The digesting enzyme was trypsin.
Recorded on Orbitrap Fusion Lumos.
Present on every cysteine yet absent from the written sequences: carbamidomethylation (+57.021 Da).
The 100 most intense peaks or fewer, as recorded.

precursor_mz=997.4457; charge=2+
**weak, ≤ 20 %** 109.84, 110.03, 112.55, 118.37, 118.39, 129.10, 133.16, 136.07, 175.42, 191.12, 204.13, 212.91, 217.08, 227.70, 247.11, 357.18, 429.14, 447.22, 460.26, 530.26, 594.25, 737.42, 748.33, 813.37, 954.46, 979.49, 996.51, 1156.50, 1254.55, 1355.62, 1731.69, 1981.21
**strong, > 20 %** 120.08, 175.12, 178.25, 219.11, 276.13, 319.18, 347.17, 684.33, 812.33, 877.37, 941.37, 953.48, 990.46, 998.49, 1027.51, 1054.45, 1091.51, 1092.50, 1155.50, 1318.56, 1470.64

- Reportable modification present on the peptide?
  Yes. Modification entry: oxidation on M13 and oxidation on M14.

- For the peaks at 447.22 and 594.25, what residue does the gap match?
  The match is methionine (M) with oxidation: gap 147.03, residue mass 147.04.

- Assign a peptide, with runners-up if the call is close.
  FAGALDTYTIEAM[+15.9949]M[+15.9949]QDGK
Conf.: confident

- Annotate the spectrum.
  immonium F = 120.08 | y1-H2O = 129.10 | immonium Y = 136.07 | a2 = 191.12 | y2 = 204.13 | b2 = 219.11 | b3 = 276.13 | a4 = 319.18 | b4 = 347.17 | internal GALD = 357.18 | y4 = 447.22 | b5 = 460.26 | y5-CH4SO = 530.26 | y5 = 594.25 | y7-CH4SO = 748.33 | y7 = 812.33 | y8-CH4SO = 877.37 | y8 = 941.37 | y9-CH4SO = 990.46 | y9 = 1054.45 | y10-CH4SO = 1091.51 | y10-CH4SO 13C = 1092.50 | y10 = 1155.50 | y10 13C = 1156.50 | y11 = 1318.56 | y12-CH4SO = 1355.62 | y13-CH4SO = 1470.64

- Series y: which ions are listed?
  y2, y4, y5, y7, y8, y9, y10 and y11.

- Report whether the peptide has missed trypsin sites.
  None were missed.